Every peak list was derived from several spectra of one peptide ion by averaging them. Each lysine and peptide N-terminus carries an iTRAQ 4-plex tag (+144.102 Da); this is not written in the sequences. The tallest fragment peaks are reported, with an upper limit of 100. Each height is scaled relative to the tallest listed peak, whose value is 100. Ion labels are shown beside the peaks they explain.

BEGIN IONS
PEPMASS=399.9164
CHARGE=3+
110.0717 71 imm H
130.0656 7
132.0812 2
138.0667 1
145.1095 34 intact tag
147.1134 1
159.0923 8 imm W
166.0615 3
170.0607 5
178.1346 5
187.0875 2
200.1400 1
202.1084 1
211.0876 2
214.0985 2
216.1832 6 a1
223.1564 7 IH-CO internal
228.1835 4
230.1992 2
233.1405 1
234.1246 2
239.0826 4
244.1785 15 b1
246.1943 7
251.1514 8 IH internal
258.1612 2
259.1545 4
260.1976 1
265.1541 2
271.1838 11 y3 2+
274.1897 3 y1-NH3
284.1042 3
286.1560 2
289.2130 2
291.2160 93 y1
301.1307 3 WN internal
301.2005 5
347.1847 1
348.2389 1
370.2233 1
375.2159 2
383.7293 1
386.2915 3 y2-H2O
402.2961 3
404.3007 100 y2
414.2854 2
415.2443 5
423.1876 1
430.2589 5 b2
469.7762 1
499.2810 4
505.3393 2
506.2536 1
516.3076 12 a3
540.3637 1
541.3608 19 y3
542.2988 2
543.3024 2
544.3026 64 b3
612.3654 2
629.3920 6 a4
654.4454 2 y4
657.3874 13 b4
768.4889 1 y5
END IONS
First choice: VWNIHLK
Match confidence: secure
Formula: C52[13C]6H92N14[15N]2O11; Monoisotopic mass: 1196.7273 Da; Share of listed intensity explained: 82%; Bond coverage: 6 of 6

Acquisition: The sample derives from Plasmodium falciparum. Frag. method: HCD.